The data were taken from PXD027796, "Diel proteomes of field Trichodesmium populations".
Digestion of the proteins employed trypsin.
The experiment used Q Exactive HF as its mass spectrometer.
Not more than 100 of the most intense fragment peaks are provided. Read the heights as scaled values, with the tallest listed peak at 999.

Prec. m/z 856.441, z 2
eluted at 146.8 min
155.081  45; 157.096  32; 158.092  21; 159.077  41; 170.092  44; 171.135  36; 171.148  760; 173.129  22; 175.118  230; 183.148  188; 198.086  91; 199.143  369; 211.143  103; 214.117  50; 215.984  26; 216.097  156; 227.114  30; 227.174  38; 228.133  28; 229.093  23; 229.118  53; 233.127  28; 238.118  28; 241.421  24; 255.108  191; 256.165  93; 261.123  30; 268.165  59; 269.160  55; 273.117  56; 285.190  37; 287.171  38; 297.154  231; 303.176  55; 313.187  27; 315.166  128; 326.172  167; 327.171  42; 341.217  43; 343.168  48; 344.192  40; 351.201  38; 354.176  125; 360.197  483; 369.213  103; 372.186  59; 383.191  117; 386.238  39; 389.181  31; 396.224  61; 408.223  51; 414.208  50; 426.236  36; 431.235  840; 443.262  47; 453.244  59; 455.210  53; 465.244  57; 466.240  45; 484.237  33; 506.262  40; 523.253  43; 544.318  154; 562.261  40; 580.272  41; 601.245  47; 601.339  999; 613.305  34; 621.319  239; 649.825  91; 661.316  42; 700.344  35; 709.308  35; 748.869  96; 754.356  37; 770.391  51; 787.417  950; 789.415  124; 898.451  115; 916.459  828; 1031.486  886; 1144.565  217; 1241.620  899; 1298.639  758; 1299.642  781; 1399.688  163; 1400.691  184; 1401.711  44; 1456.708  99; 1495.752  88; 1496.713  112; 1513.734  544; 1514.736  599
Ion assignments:
- y1 +R, 175.118
- y2 +Q, 303.176
- y3 +G, 360.197
- y4 +A, 431.235
- y5 +I, 544.318
- y6 +G, 601.339
- y7 +W, 787.417
- y8 +E, 916.459
- y9 +D, 1031.486
- y10 +L, 1144.565
- y11 +P, 1241.620
- y11^2+, 621.319
- y12 +G, 1298.639
- y12^2+, 649.825
- y13 +T, 1399.688
- y13^2+, 700.344
- y14 +G, 1456.708
- y15 +G, 1513.734
- b2 +VV, 199.143
- b3 +G, 256.165
- b4 +G, 313.187
- y1-NH3, 158.092
- y3-NH3, 343.168
- y4-NH3, 414.208
- y7-NH3, 770.391
- y8-H2O, 898.451
- y15-NH3, 1496.713
- b5-H2O, 396.224
- b6-H2O, 453.244
- a2, 171.148
- a4, 285.190
- int GP, 155.081
- int VG, 157.096
- int GT, 159.077
- int PL-CO, 183.148
- int GGT-H2O, 198.086
- int PL, 211.143
- int VGG, 214.117
- int GGT, 216.097
- int LD, 229.118
- int GPL, 268.165
- int GGTG, 273.117
- int VGGT, 315.166
- int PLD, 326.172
- int TGPL, 369.213
- int GPLD, 383.191
- int PLDE, 455.210
- y12 13C, 1299.642
- y13 13C, 1400.691
- y15 13C, 1514.736
Call: VVGGTGPLDEWGIAGQR
ID confidence: 0.99
Chemical formula: C75H118N22O24
Calculated mass: 1710.8689 Da
Matched intensity: 85%
Backbone bonds with an ion: 15 of 16
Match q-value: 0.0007